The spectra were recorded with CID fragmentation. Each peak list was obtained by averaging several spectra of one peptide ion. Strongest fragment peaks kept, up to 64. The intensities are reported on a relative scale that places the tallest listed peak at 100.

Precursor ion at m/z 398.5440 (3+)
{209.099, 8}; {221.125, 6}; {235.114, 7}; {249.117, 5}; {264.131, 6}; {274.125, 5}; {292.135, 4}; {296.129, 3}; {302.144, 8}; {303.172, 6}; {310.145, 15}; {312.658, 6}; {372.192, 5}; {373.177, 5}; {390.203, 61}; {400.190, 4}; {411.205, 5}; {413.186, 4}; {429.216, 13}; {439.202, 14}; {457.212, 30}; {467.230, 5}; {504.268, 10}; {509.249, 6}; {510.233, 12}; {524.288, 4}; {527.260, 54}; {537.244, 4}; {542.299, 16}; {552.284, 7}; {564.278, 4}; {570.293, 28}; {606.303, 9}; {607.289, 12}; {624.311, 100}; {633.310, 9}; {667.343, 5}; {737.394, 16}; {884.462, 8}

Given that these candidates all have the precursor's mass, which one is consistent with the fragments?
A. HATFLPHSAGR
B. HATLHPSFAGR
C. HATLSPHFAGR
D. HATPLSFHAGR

Option A.

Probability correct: 0.99
Annotation:
303.172  y3
390.203  y4
527.260  y5
264.131  y5++
624.311  y6
312.658  y6++
737.394  y7
884.462  y8
209.099  b2
310.145  b3
457.212  b4
570.293  b5
667.343  b6
372.192  y4-H2O
373.177  y4-NH3
509.249  y5-H2O
510.233  y5-NH3
606.303  y6-H2O
607.289  y6-NH3
292.135  b3-H2O
439.202  b4-H2O
552.284  b5-H2O
429.216  a4
542.299  a5
221.125  internal TF-CO
235.114  internal PH
249.117  internal TF
296.129  internal HSA